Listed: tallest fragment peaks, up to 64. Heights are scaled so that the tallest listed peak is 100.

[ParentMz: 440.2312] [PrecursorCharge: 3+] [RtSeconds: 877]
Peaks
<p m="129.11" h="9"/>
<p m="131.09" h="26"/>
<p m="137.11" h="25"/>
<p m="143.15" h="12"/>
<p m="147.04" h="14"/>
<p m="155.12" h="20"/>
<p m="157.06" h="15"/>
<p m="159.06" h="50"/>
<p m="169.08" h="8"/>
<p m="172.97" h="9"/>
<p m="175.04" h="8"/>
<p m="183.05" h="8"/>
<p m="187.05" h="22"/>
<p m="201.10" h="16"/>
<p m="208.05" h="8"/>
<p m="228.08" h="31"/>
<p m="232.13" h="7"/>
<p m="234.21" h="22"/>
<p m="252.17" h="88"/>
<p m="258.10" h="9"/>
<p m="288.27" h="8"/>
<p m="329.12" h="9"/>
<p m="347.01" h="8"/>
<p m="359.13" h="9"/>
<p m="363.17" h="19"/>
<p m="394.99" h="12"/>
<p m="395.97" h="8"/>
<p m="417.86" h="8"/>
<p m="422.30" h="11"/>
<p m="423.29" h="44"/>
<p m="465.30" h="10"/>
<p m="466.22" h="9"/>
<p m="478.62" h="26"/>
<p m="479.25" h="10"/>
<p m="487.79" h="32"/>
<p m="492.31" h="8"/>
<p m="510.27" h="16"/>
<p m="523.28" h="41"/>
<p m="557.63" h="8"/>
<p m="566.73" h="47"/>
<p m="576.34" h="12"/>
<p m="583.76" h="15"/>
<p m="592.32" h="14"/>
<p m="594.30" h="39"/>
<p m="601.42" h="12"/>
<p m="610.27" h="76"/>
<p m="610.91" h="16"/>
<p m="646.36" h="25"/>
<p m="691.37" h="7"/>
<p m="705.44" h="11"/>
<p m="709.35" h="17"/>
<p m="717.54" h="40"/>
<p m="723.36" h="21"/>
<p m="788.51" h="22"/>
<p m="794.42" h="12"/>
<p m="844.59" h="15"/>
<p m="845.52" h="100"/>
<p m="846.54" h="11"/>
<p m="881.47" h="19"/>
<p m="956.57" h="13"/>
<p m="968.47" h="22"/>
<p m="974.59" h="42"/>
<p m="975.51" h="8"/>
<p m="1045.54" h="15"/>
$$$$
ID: VSSAEGAAK[Label:13C(6)15N(2)]EEPK[Label:13C(6)15N(2)] (confident)
Theoretical neutral mass: 1317.6747 Da | Explained intensity: 59% | From protein: Non-histone chromosomal protein HMG-14 (HMGN1, P05114) | Protein positions: 6-18 | Precursor neutral mass: 1317.672 Da
Peak annotations:
137.11	y1-H2O
155.12	y1
159.06	a2
169.08	b2-H2O
187.05	b2
234.21	y2-H2O
252.17	y2
359.13	y6 2+
394.99	y7 2+
423.29	y8 2+
487.79	y9 2+
492.31	y4-H2O
510.27	y4
523.28	y10 2+
566.73	y11 2+
610.27	y12 2+
646.36	y5
717.54	y6
788.51	y7
845.52	y8
846.54	y8 isotope
974.59	y9
975.51	y9 isotope
1045.54	y10

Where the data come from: Organism of origin: Homo sapiens. Sample conditions: strain: HEK293 Flp-In T-REx; material: whole cell lysate; medium: SILAC DMEM high glucose with 10% dialyzed FBS; time: 72 h after siRNA transfection; silac mix: TRABD siRNA versus non-targeting siRNA. The peptides come from proteins digested with trypsin. The spectra come from Orbitrap Ascend, and fragmentation was by HCD. The fragment scans are low resolution (about ±0.5 m/z).